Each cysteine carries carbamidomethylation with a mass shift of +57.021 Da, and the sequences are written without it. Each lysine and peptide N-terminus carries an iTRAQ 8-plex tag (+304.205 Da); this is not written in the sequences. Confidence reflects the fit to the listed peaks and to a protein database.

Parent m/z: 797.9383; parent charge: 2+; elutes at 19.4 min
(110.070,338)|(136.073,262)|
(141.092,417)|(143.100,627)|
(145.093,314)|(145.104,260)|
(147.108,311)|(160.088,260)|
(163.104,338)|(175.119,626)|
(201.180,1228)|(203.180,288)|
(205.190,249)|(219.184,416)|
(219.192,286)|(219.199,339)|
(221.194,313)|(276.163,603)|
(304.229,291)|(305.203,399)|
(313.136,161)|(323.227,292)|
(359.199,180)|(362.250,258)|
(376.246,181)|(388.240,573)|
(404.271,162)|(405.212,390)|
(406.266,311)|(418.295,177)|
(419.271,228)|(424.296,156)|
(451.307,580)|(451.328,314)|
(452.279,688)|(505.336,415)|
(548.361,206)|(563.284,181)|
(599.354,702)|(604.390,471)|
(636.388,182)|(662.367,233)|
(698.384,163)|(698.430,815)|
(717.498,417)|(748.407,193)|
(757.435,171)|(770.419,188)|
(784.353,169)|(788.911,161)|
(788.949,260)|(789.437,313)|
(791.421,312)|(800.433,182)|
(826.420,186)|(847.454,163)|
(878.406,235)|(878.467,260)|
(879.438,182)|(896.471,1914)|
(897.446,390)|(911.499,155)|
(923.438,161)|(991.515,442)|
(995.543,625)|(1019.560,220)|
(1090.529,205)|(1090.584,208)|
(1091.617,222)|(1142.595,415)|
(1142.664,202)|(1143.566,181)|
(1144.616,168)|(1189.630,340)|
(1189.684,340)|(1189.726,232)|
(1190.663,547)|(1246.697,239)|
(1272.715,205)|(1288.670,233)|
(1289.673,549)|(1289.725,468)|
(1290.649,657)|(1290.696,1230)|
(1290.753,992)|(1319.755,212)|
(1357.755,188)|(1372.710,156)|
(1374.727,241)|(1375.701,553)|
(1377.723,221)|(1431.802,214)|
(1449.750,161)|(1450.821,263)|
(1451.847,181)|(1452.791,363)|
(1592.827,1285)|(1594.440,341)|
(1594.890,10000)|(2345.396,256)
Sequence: TVVISGTLDETR, 85% or something unlisted, 15%
Molecular formula: C61[13C]7H119N18[15N]O24
Calculated monoisotopic mass: 1593.8881 Da
Explained intensity: 11%
Observed mass: 1593.862 Da
Stretches of unproven order: S5-D9
Identified fragments:
175.12,y1+
276.16,y2+
405.21,y3+
878.41,y8+
991.52,y9+
1090.58,y10+
1189.63,y11+
406.27,b1+
505.34,b2+
604.39,b3+
717.50,b4+
1319.76,b10+
788.95,p-H2O++
789.44,p-NH3++

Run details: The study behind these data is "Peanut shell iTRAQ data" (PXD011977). The material is from Arachis hypogaea. Proteins were proteolysed with trypsin. Analysis was carried out on TripleTOF 5600.